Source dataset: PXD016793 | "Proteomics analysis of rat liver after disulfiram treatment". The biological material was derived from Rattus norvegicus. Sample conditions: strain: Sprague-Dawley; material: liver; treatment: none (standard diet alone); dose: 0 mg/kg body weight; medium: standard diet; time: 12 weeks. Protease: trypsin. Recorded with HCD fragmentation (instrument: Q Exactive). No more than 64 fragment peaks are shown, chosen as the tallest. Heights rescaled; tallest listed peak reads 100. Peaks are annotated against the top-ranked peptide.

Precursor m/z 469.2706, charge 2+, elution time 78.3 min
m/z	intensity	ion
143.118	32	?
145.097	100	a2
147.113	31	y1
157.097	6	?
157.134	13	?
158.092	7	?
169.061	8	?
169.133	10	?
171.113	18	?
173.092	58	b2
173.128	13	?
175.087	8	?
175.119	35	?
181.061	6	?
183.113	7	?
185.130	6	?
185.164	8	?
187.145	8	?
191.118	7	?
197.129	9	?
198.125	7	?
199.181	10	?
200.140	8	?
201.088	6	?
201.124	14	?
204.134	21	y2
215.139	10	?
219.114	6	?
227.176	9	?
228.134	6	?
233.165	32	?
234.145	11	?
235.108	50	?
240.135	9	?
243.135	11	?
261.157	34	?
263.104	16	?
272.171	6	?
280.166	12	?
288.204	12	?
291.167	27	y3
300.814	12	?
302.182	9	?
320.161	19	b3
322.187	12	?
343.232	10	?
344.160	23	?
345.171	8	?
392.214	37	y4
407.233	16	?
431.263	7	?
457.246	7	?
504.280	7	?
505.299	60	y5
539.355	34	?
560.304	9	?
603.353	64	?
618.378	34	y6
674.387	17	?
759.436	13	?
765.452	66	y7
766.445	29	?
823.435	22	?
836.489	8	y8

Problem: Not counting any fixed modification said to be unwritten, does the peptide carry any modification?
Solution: Modifications to report: none.

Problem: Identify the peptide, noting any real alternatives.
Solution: TAFLLTSGK, very high, 99%

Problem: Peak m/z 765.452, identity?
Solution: The ion at m/z 765.452 is y7, corresponding to the last 7 residues (FLLTSGK), charge 1+.